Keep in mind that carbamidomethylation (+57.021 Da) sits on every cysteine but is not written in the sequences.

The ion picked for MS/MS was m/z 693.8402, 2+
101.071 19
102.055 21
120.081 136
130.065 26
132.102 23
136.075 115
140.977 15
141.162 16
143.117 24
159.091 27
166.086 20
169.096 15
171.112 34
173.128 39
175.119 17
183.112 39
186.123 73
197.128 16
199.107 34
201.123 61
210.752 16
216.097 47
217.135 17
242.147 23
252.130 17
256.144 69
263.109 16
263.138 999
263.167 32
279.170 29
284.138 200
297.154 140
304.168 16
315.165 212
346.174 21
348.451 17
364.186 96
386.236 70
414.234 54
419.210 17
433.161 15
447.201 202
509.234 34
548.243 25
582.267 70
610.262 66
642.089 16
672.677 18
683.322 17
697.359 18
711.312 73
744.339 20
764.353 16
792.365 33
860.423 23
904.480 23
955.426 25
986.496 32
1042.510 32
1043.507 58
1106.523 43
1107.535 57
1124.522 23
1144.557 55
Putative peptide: VTNVPWYYTPF
Est. probability: 99%
Precursor error: +0.2 ppm | Matched intensity: 77% | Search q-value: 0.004 | Protein match: Uncharacterized protein (Mp_5g18970, A0AAF6BJX1) | Location: 219-229 | Taxon: Marchantia polymorpha | Measured neutral mass: 1385.666 Da | Stretches of unproven order: V1-T2, P5-W6
Matched peaks: 120.081 = immonium F, 136.075 = immonium Y, 159.091 = immonium W, 166.086 = y1, 171.112 = int(TP-CO), 173.128 = a2, 183.112 = b2-H2O, 197.128 = int(VP), 199.107 = int(TP), 201.123 = b2, 216.097 = int(TN), 256.144 = int(PW-CO), 263.138 = y2, 284.138 = int(PW), 297.154 = b3-H2O, 315.165 = b3, 346.174 = y3-H2O, 364.186 = y3, 386.236 = a4, 414.234 = b4, 447.201 = int(PWY), 509.234 = y4-H2O, 610.262 = int(PWYY), 697.359 = b6, 711.312 = int(PWYYT), 860.423 = b7, 955.426 = y7-H2O, 1106.523 = b9-H2O, 1107.535 = b9-H2O+i

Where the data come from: The material is from Marchantia polymorpha. Conditions of this sample: run type: fraction series; material: thallus with rhizoids; pooled conditions: Tak-1, Tak-2, Mpfer-1, Mpmri-1; extract: strong cation exchange fractionation; fraction: SCX fraction 5. The protease used was trypsin. Spectra were acquired by HCD fragmentation; the instrument was Q Exactive Plus.